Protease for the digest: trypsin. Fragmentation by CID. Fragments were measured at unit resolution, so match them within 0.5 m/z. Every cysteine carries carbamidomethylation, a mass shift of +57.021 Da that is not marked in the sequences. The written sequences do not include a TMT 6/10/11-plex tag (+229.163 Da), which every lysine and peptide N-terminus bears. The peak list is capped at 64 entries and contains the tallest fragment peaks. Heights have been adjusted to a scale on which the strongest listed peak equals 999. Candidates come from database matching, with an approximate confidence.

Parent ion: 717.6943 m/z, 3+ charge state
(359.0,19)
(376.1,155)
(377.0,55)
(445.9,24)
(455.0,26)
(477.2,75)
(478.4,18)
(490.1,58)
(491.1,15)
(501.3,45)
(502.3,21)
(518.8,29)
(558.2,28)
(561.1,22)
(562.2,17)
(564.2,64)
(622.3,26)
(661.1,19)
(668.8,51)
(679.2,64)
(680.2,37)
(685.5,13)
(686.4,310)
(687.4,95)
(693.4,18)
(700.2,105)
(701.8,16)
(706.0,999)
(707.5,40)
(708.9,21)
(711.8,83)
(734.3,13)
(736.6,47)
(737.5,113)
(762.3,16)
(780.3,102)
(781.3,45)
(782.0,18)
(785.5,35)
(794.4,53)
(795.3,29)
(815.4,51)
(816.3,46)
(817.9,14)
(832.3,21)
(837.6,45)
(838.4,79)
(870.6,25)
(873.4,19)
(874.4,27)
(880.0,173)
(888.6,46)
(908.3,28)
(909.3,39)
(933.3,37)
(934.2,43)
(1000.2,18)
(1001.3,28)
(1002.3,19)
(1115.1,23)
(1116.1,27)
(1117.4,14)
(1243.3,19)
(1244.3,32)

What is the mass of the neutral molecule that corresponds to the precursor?
(m/z − 1.00728) × 3 = 2150.061 Da.

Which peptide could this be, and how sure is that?
EMPVEGQDQQTDSTK, 99%

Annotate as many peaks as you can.
376.1: y1
377.0: y1 isotope
477.2: y2
478.4: y2 isotope
490.1: b2
491.1: b2 isotope
518.8: y7++
558.2: b8++
564.2: y3
622.3: b9++
668.8: y10++
679.2: y4
680.2: y4 isotope
686.4: b10++
711.8: precursor-H2O+++
780.3: y5
781.3: y5 isotope
794.4: b12++
815.4: b5
908.3: y6

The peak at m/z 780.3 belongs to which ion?
The signal at m/z 780.3 corresponds to y5, namely the last 5 residues (TDSTK), charge 1+.